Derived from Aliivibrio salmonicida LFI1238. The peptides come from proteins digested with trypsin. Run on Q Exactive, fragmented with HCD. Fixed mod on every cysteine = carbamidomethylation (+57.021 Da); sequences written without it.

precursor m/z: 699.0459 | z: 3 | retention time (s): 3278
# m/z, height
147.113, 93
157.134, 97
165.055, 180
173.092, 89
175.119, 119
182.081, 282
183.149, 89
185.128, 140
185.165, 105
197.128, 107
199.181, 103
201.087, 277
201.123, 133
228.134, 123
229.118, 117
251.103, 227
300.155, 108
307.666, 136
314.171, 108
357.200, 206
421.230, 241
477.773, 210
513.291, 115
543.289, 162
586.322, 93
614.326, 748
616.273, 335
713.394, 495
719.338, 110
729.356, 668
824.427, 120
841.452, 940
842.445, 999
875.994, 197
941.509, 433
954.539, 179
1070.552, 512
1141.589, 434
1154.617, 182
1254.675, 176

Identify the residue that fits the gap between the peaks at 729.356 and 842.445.
The difference is 113.089, which corresponds to leucine or isoleucine (L/I), residue mass 113.084.

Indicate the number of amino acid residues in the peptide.
Residue count: 19.

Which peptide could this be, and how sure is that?
KGAATNAVQIAEVLIRDYY (99%)

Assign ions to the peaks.
internal-IA-CO = 157.134; internal-AT = 173.092; y1 = 182.081; internal-IA = 185.128; internal-AE = 201.087; internal-EV-CO = 201.123; internal-VQ = 228.134; internal-EV = 229.118; internal-AEV = 300.155; b7++ = 307.666; internal-IAE = 314.171; b8++ = 357.200; b9++ = 421.230; b10++ = 477.773; b11++ = 513.291; b6 = 543.289; b7 = 614.326; y4 = 616.273; b8 = 713.394; y5 = 729.356; b9-NH3 = 824.427; b9 = 841.452; y6 = 842.445; b17++ = 875.994; y7 = 941.509; b10 = 954.539; y8 = 1070.552; y9 = 1141.589; b12 = 1154.617; y10 = 1254.675

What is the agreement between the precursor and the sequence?
By calculation the m/z is 699.0443, which means an error of +2.3 ppm.

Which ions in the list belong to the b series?
b6, b7, b8, b9, b10, b11, b12 and b17.

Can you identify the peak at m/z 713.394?
The peak at m/z 713.394 is assigned to b8, which represents the first 8 residues (KGAATNAV), charge 1+.